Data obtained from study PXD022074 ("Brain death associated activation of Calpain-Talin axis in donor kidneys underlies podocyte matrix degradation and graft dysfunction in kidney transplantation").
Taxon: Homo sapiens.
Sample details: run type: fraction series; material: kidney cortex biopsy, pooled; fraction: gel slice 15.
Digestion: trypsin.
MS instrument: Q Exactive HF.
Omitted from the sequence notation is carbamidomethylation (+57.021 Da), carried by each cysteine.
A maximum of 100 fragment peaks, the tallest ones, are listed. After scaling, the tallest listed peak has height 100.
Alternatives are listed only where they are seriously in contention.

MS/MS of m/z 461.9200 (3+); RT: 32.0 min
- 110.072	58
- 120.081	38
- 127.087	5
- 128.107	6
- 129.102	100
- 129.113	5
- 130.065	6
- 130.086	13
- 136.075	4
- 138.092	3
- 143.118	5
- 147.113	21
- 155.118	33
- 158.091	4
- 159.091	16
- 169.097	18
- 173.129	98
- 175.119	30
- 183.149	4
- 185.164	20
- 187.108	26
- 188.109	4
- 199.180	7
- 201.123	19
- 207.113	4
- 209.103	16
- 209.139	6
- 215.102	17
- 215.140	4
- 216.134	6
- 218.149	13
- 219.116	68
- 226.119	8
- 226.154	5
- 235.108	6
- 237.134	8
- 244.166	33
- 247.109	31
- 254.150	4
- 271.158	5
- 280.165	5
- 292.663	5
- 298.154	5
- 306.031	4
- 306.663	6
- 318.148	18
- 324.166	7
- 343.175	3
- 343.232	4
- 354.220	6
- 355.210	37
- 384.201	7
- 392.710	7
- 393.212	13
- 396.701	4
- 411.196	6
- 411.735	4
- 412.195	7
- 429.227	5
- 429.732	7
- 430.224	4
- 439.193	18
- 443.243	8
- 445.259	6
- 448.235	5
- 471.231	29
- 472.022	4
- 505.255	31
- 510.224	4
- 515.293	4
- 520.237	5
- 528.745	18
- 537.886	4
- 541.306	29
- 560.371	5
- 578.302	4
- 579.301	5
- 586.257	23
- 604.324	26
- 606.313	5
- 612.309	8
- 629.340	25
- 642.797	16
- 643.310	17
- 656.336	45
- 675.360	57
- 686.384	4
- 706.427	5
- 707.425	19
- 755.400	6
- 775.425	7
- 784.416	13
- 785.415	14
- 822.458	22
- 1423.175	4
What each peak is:
- y1 +K, 147.11
- y2 +A, 218.15
- y3 +H, 355.21
- y5 +SV, 541.31
- y5++, 271.16
- y6 +D, 656.34
- y7 +V, 755.40
- b2 +SI, 201.12
- b4 +KW, 515.29
- b5 +N, 629.34
- y1-H2O, 129.10
- y1-NH3, 130.09
- b5-NH3, 612.31
- b5-NH3++, 306.66
- a2, 173.13
- int(SVH), 324.17
- int(KWN), 429.23
- int(DSVH), 439.19
- imm(H), 110.07
- imm(W), 159.09
Leading candidate: SIKWNVDSVHAK
Chance of being right: 0.99
Mass error: +5.4 ppm | Intensity explained: 37% | Backbone bonds with an ion: 8 of 11 | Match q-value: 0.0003 | Organism: Homo sapiens | Order not shown by the fragments: S1-I2, K3-W4, S8-V9